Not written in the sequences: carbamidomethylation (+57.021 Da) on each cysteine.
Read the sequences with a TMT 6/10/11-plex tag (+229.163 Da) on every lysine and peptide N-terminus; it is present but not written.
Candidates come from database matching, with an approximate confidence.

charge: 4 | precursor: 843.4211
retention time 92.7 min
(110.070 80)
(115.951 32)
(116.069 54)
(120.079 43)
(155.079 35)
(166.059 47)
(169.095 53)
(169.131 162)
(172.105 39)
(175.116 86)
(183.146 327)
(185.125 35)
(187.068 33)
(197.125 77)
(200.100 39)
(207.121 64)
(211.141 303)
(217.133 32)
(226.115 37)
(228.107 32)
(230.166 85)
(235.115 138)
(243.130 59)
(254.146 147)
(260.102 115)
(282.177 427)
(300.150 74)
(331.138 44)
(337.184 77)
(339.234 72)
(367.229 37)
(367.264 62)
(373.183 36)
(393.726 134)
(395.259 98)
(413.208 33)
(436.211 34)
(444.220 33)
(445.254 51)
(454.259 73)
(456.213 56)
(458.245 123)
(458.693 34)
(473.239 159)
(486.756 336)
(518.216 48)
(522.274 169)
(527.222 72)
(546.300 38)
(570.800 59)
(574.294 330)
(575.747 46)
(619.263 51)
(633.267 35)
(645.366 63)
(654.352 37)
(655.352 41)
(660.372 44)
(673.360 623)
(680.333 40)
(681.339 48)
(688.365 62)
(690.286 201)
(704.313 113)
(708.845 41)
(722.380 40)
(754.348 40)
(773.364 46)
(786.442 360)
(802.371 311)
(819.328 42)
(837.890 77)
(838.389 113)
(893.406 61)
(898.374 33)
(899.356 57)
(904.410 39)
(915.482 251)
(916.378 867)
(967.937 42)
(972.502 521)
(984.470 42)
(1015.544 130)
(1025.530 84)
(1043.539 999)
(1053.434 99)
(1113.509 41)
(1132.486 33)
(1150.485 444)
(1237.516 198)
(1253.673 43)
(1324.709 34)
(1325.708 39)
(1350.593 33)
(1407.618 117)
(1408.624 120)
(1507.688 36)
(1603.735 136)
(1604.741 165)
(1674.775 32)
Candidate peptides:
* SQEVLEGAPLALMQAPVGLSPHPEGCPGSGR: 0.99
Modified residues: only the fixed ones
Elemental formula: C142[13C]4H237N40[15N]O46S2
Precursor mass error: -13.6 ppm
Intensity explained: 84%
Cleavages seen: 22 of 30
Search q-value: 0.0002
Source protein: Ankyrin repeat domain-containing protein 63 (Ankrd63, A2ARS0)
Species: Mus musculus
Residues the ladder does not order: S1-Q2, P9-L10, L12-Q14, P16-V17, P27-G30
Fragment annotation:
175.116,y1
473.239,y5
633.267,y6
690.286,y7
819.328,y8
916.378,y9
458.693,y9²⁺
1053.434,y10
527.222,y10²⁺
1150.485,y11
575.747,y11²⁺
1237.516,y12
619.263,y12²⁺
1350.593,y13
1407.618,y14
704.313,y14²⁺
1603.735,y16
802.371,y16²⁺
1674.775,y17
837.890,y17²⁺
445.254,b2
574.294,b3
673.360,b4
786.442,b5
915.482,b6
972.502,b7
1043.539,b8
1253.673,b10
1324.709,b11
456.213,y5-NH3
898.374,y9-H2O
899.356,y9-NH3
518.216,y10-H2O²⁺
1132.486,y11-H2O
893.406,y18-NH3²⁺
655.352,b4-H2O
1025.530,b8-H2O
546.300,a3
645.366,a4
1015.544,a8
155.079,int. PG
169.095,int. AP
169.131,int. PV-CO
172.105,int. QA-CO
183.146,int. PL-CO
185.125,int. LA
187.068,int. EG
197.125,int. PV
200.100,int. QA
207.121,int. PH-CO
211.141,int. PL
226.115,int. GAP
235.115,int. PH
243.130,int. LE
254.146,int. PVG
260.102,int. MQ
282.177,int. APL
300.150,int. LEG
331.138,int. MQA
367.229,int. PVGL
373.183,int. LMQ
395.259,int. PLAL
444.220,int. ALMQ
454.259,int. PVGLS
654.352,int. PLALMQ
110.070,imm. H
230.166,tag ion
838.389,y17²⁺ M+1
1325.708,b11 M+1
1408.624,y14 M+1
1604.741,y16 M+1

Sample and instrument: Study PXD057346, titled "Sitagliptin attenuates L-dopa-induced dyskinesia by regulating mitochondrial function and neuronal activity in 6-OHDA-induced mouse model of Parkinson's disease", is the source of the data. organism=Mus musculus. Experimental condition: run type: fraction series; material: striatum; mixed conditions: vehicle + L-dopa and sitagliptin + L-dopa; fraction: fraction 05. Proteins were proteolysed with trypsin. The mass spectrometer used was Orbitrap Exploris 240, with HCD as the fragmentation method.